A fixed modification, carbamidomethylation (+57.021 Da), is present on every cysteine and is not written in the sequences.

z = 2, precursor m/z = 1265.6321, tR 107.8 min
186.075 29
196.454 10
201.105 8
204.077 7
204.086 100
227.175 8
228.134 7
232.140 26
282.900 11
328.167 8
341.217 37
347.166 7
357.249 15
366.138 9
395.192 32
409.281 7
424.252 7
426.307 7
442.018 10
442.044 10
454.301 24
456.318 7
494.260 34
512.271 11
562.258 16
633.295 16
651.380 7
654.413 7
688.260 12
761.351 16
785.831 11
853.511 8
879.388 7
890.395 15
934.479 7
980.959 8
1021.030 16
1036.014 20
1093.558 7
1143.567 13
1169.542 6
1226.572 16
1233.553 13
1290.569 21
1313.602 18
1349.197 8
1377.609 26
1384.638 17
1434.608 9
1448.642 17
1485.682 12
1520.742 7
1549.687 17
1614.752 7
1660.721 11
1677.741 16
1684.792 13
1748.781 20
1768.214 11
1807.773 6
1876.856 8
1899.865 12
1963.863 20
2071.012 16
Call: LLNLLSQAQTASGPM[Oxidation]VEQASQDGR
Certainty: 0.99
Chemical formula: C104H176N32O39S
Monoisotopic mass: 2529.2493 Da
Explained intensity: 47%
Bonds covered: 18 of 23
Protein match: Apolipoprotein A-II (apoa2, A0A671WM58)
Position in protein: 77-100
Organism: Sparus aurata
Observed mass: 2529.250 Da
Labelled peaks: 227.175 is b2, 232.140 is y2, 341.217 is b3, 347.166 is y3, 426.307 is a4, 454.301 is b4, 562.258 is y5, 633.295 is y6, 654.413 is b6, 761.351 is y7, 853.511 is b8, 890.395 is y8, 1226.572 is y12-CH4SO, 1233.553 is y11, 1290.569 is y12, 1313.602 is y13-CH4SO, 1377.609 is y13, 1384.638 is y14-CH4SO, 1448.642 is y14, 1485.682 is y15-CH4SO, 1549.687 is y15, 1660.721 is y16-NH3, 1677.741 is y16, 1684.792 is y17-CH4SO, 1748.781 is y17, 1876.856 is y18, 1899.865 is y19-CH4SO, 1963.863 is y19

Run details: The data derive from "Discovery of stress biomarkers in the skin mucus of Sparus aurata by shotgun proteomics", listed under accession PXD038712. Material from Sparus aurata was analysed. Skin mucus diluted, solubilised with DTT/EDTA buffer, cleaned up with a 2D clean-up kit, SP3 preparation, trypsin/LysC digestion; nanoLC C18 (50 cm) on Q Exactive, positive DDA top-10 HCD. The sample: material: skin mucus; treatment: hypoxia. For digestion, trypsin was used. Instrument = Q Exactive.